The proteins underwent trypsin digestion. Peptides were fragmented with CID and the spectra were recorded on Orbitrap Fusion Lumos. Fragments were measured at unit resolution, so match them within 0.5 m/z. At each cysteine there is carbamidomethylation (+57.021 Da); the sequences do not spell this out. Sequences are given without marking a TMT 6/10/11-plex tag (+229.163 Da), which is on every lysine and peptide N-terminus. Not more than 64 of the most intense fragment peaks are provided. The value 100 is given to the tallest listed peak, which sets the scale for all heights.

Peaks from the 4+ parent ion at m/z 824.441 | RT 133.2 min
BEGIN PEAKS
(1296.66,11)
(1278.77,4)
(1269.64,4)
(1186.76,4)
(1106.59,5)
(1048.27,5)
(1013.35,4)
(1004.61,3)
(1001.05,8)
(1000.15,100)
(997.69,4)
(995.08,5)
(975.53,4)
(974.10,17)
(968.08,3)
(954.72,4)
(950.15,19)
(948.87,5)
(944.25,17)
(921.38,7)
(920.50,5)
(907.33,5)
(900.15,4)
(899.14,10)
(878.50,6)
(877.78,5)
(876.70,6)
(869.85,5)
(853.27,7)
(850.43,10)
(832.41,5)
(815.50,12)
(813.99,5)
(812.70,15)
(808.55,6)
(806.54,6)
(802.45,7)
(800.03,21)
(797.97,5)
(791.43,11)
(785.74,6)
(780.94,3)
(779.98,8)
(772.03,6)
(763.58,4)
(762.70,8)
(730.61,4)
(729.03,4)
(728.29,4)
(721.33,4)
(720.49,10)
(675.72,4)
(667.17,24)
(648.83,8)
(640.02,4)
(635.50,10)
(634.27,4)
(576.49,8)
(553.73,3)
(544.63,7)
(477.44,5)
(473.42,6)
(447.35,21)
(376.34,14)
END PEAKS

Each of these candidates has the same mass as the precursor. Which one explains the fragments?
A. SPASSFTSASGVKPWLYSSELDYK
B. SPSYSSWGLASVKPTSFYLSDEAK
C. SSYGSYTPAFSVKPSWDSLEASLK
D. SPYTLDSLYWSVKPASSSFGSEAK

Final answer: D, SPYTLDSLYWSVKPASSSFGSEAK.

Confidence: near certain
Annotated peaks:
376.34,y1
447.35,y2
576.49,y3
635.50,b9++
648.83,y11++
720.49,y5
721.33,y5 isotope
791.43,b5
812.70,b12-H2O++
850.43,y6-NH3
920.50,y14++
975.53,b7-H2O
1000.15,b13++
1106.59,b8
1269.64,b9
1296.66,y11